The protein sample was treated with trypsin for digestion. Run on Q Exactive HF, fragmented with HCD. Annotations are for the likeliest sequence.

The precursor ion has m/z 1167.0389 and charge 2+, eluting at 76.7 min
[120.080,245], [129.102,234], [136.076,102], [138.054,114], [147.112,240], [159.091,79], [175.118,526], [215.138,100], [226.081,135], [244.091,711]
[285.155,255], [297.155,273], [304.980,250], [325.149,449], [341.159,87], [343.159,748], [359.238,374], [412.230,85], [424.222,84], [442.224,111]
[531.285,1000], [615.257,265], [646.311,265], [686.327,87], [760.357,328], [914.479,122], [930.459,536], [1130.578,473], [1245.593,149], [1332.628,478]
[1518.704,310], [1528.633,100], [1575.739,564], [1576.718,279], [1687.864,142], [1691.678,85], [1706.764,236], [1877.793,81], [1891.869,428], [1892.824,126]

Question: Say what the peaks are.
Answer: 175.118 is y1; 359.238 is y3; 531.285 is y5; 646.311 is y6; 760.357 is y7; 930.459 is y9; 1130.578 is y11; 1245.593 is y12; 1332.628 is y13; 1518.704 is y14; 1575.739 is y15; 1706.764 is y16; 1891.869 is y18; 244.091 is b2; 343.159 is b3; 442.224 is b4; 226.081 is b2-H2O; 325.149 is b3-H2O; 424.222 is b4-H2O; 285.155 is internal VGQ; 159.091 is immonium W

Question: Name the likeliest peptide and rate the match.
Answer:
#1 ENVVGQMGWSDSLGLNN[+0.9840]GDLAR: 0.99